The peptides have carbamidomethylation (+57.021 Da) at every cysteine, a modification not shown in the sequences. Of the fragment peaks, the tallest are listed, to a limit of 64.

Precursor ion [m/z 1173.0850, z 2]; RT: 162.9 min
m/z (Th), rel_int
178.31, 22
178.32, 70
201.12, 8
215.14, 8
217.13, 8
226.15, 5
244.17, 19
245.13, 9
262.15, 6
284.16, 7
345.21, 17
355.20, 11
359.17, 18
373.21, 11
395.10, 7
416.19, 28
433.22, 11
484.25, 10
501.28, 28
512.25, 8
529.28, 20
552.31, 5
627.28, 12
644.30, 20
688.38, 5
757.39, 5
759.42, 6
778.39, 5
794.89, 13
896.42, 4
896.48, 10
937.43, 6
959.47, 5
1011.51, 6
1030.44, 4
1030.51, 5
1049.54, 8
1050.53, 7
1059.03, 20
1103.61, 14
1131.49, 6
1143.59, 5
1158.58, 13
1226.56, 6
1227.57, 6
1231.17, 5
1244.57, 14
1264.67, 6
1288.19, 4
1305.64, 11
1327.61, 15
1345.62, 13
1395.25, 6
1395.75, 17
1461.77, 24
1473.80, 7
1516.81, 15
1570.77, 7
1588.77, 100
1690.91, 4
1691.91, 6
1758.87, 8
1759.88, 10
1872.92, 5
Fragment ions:
244.17 → y2
345.21 → y3
688.38 → y6
759.42 → y7
896.48 → y8
1011.51 → y9
1158.58 → y10
1305.64 → y11
1588.77 → y13
794.89 → y13^2
1758.87 → y15
1872.92 → y16
1059.03 → y18^2
644.30 → b6
757.39 → b7
226.15 → y2-H2O
1570.77 → y13-H2O
627.28 → b6-NH3
201.12 → a2
359.17 → int(PFN)
416.19 → int(PFNG)
529.28 → int(PFNGL)
1759.88 → y15 13C
Leading candidate: DIPFNGLPWFFDHAETITPK
Chance of being right: 99%
Not ruled out: nothing close
PTMs: none
Chemical formula: C113H157N25O30
Calculated mass: 2344.1528 Da
Error: +1.1 ppm

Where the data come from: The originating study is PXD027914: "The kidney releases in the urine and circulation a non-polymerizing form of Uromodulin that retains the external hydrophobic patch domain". Recorded for this sample: organism: Homo sapiens; method: Orbitrap Fusion Lumos, trypsin digest, EThcD. The proteins were cleaved with trypsin. Acquired with HCD fragmentation.